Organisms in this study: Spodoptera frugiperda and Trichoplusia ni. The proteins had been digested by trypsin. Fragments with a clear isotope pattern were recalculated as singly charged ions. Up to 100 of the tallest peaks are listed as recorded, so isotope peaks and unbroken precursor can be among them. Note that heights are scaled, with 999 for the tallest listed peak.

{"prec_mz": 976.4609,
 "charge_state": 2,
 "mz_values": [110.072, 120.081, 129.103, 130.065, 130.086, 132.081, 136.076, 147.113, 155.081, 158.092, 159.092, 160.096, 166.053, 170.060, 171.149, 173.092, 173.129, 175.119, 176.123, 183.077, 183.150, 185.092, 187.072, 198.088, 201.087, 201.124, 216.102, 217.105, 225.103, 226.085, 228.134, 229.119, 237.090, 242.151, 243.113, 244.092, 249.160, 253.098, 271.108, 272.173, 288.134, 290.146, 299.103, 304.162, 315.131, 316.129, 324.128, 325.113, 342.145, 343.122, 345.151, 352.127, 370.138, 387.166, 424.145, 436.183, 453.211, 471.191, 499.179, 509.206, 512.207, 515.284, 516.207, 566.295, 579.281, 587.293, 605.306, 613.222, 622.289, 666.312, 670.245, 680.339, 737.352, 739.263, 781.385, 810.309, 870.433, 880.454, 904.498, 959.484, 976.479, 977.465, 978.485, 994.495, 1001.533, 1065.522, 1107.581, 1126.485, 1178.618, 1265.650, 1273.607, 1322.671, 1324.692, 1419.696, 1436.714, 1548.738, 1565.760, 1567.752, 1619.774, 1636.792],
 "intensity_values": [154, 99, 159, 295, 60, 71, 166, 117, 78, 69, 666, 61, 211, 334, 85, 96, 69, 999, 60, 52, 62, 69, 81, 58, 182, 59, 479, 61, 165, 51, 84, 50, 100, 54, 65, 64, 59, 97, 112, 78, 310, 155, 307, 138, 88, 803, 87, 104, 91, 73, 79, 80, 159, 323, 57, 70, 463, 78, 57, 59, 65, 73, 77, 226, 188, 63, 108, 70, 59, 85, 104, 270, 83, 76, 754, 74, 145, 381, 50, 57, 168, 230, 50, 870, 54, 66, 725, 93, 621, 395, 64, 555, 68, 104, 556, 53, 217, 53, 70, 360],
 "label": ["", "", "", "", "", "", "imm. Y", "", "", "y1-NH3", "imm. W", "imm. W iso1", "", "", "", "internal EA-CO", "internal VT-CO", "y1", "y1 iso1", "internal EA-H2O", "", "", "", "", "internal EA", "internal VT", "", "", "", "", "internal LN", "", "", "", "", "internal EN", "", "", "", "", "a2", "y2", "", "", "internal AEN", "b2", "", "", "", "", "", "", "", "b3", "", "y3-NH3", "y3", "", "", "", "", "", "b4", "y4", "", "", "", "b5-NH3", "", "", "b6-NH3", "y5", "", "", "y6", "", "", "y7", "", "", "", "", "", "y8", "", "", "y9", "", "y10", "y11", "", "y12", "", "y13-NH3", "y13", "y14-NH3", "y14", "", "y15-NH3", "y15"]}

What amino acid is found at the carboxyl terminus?
Arginine, R.

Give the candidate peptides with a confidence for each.
WEAENGSALNVTNIYDR
Estimated confidence: 99%
Next best: none

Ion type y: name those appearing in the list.
y1, y2, y3, y4, y5, y6, y7, y8, y9, y10, y11, y12, y13, y14 and y15.

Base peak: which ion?
The peak at m/z 175.119 is the ion y1, which here means the last residue (R), charge 1+.